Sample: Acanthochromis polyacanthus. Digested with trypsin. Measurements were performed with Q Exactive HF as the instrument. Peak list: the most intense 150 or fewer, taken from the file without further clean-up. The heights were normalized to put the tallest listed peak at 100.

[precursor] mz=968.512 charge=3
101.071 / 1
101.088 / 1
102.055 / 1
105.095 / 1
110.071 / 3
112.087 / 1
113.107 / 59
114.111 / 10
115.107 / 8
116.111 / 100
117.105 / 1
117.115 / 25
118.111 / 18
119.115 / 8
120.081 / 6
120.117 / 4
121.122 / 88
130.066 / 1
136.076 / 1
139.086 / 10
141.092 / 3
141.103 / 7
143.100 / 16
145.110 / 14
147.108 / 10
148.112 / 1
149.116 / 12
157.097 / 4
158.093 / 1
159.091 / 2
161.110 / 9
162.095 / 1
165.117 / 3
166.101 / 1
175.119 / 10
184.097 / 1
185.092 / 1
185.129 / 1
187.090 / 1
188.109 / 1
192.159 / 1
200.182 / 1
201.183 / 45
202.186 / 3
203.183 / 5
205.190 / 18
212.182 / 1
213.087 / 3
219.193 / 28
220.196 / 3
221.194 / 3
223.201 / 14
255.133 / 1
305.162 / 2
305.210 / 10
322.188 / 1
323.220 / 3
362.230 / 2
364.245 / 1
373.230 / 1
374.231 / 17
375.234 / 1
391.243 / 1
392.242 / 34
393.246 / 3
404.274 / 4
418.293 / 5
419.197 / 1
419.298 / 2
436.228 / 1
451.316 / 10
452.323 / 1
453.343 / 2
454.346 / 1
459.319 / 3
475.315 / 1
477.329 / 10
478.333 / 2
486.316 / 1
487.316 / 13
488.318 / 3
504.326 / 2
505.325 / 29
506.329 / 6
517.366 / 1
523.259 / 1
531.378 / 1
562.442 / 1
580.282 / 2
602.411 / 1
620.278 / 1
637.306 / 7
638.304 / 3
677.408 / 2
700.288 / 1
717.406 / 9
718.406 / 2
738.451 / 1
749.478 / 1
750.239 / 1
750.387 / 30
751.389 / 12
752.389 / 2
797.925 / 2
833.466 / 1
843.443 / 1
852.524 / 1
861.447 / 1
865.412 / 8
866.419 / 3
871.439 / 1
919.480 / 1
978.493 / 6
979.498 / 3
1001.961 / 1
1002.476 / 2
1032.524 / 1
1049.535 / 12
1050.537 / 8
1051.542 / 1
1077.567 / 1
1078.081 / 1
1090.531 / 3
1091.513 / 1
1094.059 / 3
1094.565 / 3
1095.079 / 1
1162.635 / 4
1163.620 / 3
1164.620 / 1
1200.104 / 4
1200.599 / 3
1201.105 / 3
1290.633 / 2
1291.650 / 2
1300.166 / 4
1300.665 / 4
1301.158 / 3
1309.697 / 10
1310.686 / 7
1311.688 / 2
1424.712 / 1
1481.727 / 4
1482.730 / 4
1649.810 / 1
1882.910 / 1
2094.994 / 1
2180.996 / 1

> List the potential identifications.
(+304.21)-SIPDGSEK(+304.21)GDFIALDLGGSNFR (very high)

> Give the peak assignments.
y1: 175.119
y2: 322.188
y3: 436.228
y4: 523.259
y5: 580.282
y6: 637.306
y7: 750.387
y8: 865.412
y9: 978.493
y10: 1049.535
y12: 1309.697
y13: 1424.712
y14: 1481.727
y18^2: 1094.059
y20^2: 1200.104
b1: 392.242
b2: 505.325
b4: 717.406
b6: 861.447
b10^2: 797.925
b15^2: 1077.567
y1-17: 158.093
y2-17: 305.162
y3-17: 419.197
y6-17: 620.278
b2-18: 487.316
b6-18: 843.443
b12-17^2: 919.480
a1: 364.245
a2: 477.329
a6: 833.466
immonium E: 102.055
immonium R-17: 112.087
tag ion: 305.210
reporter: 113.107
reporter: 114.111
reporter: 115.107
reporter: 116.111
reporter: 117.105
reporter: 117.115
reporter: 118.111
reporter: 119.115
reporter: 120.117
reporter: 121.122
b1+i: 393.246
a2+i: 478.333
b2-18+i: 488.318
b2+i: 506.329
y6+i: 638.304
b4+i: 718.406
y7+i: 751.389
y7+2i: 752.389
y8+i: 866.419
y9+i: 979.498
y10+i: 1050.537
y10+2i: 1051.542
y18^2+i: 1094.565
y20^2+i: 1200.599
y20^2+2i: 1201.105
y14+i: 1482.730

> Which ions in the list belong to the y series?
y1, y2, y3, y4, y5, y6, y7, y8, y9, y10, y12, y13, y14, y18 and y20.

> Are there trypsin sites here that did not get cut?
Yes: after K8 (1 in all).

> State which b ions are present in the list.
b1, b2, b4, b6, b10 and b15.

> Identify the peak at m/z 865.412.
m/z 865.412: y8, the last 8 residues (DLGGSNFR), charge 1+.